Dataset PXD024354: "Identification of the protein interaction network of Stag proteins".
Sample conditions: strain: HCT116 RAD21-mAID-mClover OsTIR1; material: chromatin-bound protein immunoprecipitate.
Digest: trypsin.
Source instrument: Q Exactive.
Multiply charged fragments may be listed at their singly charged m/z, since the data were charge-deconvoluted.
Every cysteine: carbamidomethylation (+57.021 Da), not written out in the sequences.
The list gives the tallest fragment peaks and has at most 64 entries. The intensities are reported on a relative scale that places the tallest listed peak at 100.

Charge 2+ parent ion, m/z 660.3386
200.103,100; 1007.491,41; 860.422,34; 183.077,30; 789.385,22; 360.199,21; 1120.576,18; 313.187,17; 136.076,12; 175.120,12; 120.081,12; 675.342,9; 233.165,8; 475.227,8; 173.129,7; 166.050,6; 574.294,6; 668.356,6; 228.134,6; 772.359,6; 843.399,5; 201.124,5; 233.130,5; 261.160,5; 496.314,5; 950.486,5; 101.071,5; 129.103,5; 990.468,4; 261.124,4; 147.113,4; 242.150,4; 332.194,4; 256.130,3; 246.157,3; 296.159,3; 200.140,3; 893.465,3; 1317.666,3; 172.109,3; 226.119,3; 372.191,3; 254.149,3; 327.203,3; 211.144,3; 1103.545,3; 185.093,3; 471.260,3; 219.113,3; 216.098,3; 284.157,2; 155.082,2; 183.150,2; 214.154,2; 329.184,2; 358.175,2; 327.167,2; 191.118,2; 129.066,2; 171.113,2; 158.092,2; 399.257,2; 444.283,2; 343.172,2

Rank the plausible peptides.
AQIFANTVDNAR
Conf.: firm, 99%

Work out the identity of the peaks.
y(1) 175.120
y(2) 246.157
y(3) 360.199
y(4) 475.227
y(5) 574.294
y(6) 675.342
y(7) 789.385
y(8) 860.422
y(9) 1007.491
y(10) 1120.576
b(2) 200.103
b(3) 313.187
y(1)-17 158.092
y(3)-17 343.172
y(7)-17 772.359
y(8)-17 843.399
y(9)-17 990.468
y(10)-17 1103.545
b(2)-17 183.077
b(3)-17 296.159
a(2) 172.109
internal-TV-28 173.129
internal-FA-28 191.118
internal-TV 201.124
internal-QI-28 214.154
internal-NT 216.098
internal-FA 219.113
internal-IF-28 233.165
internal-QI 242.150
internal-IF 261.160
Imm-Q 101.071
Imm-F 120.081

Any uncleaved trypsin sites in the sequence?
Count: 0.

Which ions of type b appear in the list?
b2 and b3.

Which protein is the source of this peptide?
Keratin, type I cytoskeletal 18 (KRT18, P05783), residues 138 to 149.

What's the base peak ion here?
Ion: b(2). m/z: 200.103. Corresponds to the first 2 residues (AQ), charge 1+.